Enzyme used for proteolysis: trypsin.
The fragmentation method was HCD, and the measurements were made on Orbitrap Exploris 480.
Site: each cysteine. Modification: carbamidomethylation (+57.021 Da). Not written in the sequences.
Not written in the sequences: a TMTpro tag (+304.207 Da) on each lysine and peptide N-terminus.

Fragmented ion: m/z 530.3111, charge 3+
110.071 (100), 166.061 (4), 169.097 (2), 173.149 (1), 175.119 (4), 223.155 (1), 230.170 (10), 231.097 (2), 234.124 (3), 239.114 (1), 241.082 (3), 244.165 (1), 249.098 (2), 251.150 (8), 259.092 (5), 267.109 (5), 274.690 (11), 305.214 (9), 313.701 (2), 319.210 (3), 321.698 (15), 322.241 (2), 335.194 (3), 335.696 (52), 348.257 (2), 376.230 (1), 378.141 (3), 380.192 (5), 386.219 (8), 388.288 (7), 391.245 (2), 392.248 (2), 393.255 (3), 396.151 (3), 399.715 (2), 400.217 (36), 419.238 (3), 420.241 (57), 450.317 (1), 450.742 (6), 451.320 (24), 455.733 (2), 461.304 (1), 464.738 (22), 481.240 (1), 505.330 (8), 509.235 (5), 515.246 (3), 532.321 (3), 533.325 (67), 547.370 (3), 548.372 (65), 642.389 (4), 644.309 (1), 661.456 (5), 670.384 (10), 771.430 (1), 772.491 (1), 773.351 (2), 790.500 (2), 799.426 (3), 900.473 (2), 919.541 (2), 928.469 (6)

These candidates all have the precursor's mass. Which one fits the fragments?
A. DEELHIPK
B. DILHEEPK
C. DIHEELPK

The peptide is DIHEELPK (C). Matched b and y ions stand at 7 for A, 5 for B and 14 for C.

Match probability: 99%
Annotated peaks: 110.071 (immonium H); 533.325 (b2); 548.372 (y2); 420.241 (b1); 335.696 (b3²⁺); 400.217 (b4²⁺); 451.320 (y1); 464.738 (b5²⁺); 274.690 (y2²⁺); 670.384 (b3); 305.214 (whole tag); 505.330 (a2); 251.150 (int. IH); 928.469 (b5); 267.109 (int. HE); 380.192 (int. IHE); 509.235 (int. IHEE); 661.456 (y3); 259.092 (int. EE); 642.389 (a3); 799.426 (b4); 378.141 (int. HEE-H2O); 396.151 (int. HEE); 241.082 (int. EE-H2O); 231.097 (int. EE-CO); 900.473 (a5); 249.098 (int. HE-H2O); 790.500 (y4); 455.733 (b5-H2O²⁺); 919.541 (y5); 392.248 (a1); 223.155 (int. IH-CO); 771.430 (a4); 772.491 (y4-H2O); 239.114 (int. HE-CO)